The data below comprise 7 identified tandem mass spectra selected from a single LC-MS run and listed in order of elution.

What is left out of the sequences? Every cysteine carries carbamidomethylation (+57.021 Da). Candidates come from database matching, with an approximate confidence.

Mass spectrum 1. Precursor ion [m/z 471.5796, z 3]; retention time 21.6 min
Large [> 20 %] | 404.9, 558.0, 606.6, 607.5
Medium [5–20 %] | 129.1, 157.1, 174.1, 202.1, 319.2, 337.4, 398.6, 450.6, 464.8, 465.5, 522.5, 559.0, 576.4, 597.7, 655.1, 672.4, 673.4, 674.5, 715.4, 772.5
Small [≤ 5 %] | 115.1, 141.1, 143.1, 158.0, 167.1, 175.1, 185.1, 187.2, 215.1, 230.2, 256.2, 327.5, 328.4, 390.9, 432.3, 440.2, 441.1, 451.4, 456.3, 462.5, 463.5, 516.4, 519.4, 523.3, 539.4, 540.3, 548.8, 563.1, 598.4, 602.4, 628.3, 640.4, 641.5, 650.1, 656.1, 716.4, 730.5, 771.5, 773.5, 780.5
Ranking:
#1 NSPADRVPGSISGR (near certain)
Molecular formula: C57H97N21O21; Monoisotopic mass: 1411.7168 Da; Explained intensity: 57%; Protein match: CRAL/TRIO domain-containing protein (TGME49_297180, S8FEB8)
Labelled peaks:
y3 319.2
y4 432.3
y5 519.4
y6 576.4
y7 673.4
y8 772.5
y9 2+ 464.8
y10 2+ 522.5
y11 2+ 558.0
y12 2+ 606.6
y12 3+ 404.9
b2 202.1
y1-H2O 157.1
y2-NH3 215.1
b2-NH3 185.1
a2 174.1
y7 13C 674.5
y8 13C 773.5

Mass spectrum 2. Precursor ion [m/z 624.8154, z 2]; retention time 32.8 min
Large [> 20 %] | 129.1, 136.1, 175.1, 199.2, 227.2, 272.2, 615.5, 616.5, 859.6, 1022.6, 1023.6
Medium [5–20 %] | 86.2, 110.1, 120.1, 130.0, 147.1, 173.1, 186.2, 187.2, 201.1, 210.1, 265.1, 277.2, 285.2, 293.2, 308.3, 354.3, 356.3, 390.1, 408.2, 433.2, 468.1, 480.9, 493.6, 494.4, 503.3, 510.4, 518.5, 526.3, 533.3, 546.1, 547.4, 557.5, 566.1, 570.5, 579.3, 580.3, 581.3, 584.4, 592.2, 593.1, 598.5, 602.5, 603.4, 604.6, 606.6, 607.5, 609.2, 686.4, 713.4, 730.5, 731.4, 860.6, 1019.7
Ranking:
#1 LLYEDPQGASR (near certain)
Molecular formula: C54H85N15O19; Monoisotopic mass: 1247.6146 Da; Explained intensity: 30%; Protein match: Apicoplast pyruvate carrier 2 (TGRH88_002090, A0A7J6KE60)
Labelled peaks:
y1 175.1
y5 518.5
y6 615.5
y6 2+ 308.3
y7 730.5
y9 1022.6
b2 227.2
a2 199.2
y7-NH3 or b6-H2O 713.4
y8 or b7 859.6
imm. Y 136.1

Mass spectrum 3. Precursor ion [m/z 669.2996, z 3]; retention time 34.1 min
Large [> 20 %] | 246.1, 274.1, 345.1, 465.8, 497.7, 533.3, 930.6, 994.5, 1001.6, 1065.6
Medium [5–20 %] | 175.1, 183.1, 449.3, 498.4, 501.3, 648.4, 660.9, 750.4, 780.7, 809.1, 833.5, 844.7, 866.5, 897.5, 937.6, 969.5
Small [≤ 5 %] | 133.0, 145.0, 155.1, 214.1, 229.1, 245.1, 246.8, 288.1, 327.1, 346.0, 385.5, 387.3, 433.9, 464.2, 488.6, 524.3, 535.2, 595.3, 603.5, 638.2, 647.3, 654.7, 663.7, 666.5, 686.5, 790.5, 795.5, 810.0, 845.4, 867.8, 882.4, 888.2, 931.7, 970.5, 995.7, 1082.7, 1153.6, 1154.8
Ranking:
#1 GSSSAGPDGHALSSEAFSGER (very likely)
Molecular formula: C81H124N26O34; Monoisotopic mass: 2004.8773 Da; Explained intensity: 9%; Protein match: GYF domain-containing protein (TGME49_298610, A0A125YK80)
Labelled peaks:
y1 175.1
y5 595.3
y6 666.5
y7 795.5
y8 882.4
y9 969.5
y10 1082.7
y11 1153.6
y16 2+ 809.1
y17 2+ 844.7
b2 145.0
y6-H2O 648.4
b3-H2O 214.1
y9 13C 970.5
y11 13C 1154.8

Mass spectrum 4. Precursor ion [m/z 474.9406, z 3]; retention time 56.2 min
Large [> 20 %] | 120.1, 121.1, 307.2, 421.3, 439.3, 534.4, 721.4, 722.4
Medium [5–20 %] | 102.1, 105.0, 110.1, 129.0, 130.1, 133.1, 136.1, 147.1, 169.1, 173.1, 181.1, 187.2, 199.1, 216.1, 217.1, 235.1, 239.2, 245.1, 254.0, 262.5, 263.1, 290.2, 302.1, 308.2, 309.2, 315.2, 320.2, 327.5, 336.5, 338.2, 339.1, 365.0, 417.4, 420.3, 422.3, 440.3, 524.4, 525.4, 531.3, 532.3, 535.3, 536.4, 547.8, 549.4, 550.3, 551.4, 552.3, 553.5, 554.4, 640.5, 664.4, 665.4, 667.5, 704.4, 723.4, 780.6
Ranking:
#1 SQISNILLHVNGK (very likely)
Molecular formula: C62H107N19O19; Monoisotopic mass: 1421.7991 Da; Explained intensity: 12%; Protein match: Uncharacterized protein (TGME49_221295, S8F7W0)
Labelled peaks:
y1 147.1
y4 417.4
y5 554.4
y6 667.5
y7 780.6
y10 2+ 547.8
b2 216.1
y2-NH3 187.2
b2-NH3 199.1
imm. H 110.1

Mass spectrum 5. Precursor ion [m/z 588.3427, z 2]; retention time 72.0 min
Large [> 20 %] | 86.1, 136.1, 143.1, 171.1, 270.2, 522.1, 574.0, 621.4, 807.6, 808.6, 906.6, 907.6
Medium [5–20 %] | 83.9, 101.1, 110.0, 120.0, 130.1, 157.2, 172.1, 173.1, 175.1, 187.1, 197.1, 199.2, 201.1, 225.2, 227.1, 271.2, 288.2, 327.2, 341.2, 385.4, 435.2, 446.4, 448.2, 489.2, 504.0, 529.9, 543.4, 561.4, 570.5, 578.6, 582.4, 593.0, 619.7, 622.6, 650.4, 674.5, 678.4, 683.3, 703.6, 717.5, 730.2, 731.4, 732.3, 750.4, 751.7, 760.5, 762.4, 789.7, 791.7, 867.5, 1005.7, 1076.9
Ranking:
#1 VAVVGEVSLFR (near certain)
Molecular formula: C54H90N14O15; Monoisotopic mass: 1174.6710 Da; Explained intensity: 51%; Protein match: Dipeptidyl peptidase 1 (CPC2, A0A125YLA1)
Labelled peaks:
y1 175.1
y3 435.2
y5 621.4
y6 750.4
y7 807.6
y8 906.6
y9 1005.7
b2 171.1
b3 270.2
y1-H2O 157.2
a2 143.1
a4 341.2
imm. L/I 86.1
imm. F 120.0
y7 13C 808.6
y8 13C 907.6

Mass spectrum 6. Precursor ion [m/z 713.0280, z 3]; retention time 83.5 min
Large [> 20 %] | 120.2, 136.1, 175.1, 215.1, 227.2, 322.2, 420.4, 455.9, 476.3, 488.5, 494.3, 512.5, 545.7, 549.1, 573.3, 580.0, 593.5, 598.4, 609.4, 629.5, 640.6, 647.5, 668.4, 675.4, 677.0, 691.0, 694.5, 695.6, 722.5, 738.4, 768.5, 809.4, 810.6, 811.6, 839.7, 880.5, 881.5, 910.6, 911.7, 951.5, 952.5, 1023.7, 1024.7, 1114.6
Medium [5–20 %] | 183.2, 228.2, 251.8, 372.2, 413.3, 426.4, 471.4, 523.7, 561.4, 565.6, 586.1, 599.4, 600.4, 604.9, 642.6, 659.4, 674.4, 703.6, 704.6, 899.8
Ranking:
#1 RQIAELGAALYAAAEDGDFR (near certain)
Molecular formula: C93H145N27O31; Monoisotopic mass: 2136.0600 Da; Explained intensity: 57%; Protein match: Uncharacterized protein (TGME49_227000, S8F125)
Labelled peaks:
y2 322.2
y4 494.3
y5 609.4
y6 738.4
y7 809.4
y8 880.5
y9 951.5
y10 1114.6
b5 598.4
b7 768.5
b8 839.7
b8 2+ 420.4
b9 910.6
b9 2+ 455.9
b10 1023.7
b10 2+ 512.5
b12 2+ 629.5
b6-NH3 694.5
y4-H2O or y9 2+ 476.3
imm. F 120.2
imm. Y 136.1
y8 13C 881.5
b9 13C 911.7
y9 13C 952.5
b10 13C 1024.7

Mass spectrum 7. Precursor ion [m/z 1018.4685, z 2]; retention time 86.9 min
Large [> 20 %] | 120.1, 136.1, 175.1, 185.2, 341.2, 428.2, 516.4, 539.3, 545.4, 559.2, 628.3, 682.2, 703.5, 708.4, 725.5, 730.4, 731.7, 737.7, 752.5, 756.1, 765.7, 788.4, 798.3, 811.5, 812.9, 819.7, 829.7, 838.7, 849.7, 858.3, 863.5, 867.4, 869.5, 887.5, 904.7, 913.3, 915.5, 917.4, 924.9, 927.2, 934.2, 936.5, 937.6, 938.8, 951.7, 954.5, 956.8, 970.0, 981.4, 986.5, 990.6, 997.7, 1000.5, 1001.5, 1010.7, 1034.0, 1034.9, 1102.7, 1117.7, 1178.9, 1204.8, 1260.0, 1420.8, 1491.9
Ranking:
#1 GEASEAASESPEDFLPMLR (very likely)
Molecular formula: C86H134N22O33S; Monoisotopic mass: 2034.9204 Da; Explained intensity: 18%; Protein match: CDK5 regulatory subunit-associated protein 3 (TGME49_310630, A0A125YLY1)
Labelled peaks:
y1 175.1
y4 516.4
y9 1117.7
y10 1204.8
y12 1420.8
y13 1491.9
b6 545.4
b8 703.5
imm. F 120.1

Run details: The sample analysed here came from Toxoplasma gondii. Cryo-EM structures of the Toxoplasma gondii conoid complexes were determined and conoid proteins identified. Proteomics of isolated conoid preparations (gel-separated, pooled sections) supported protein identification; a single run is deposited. Peptides were generated by digestion with trypsin. Instrument used: Orbitrap Eclipse. The fragment scans are low resolution (about ±0.5 m/z).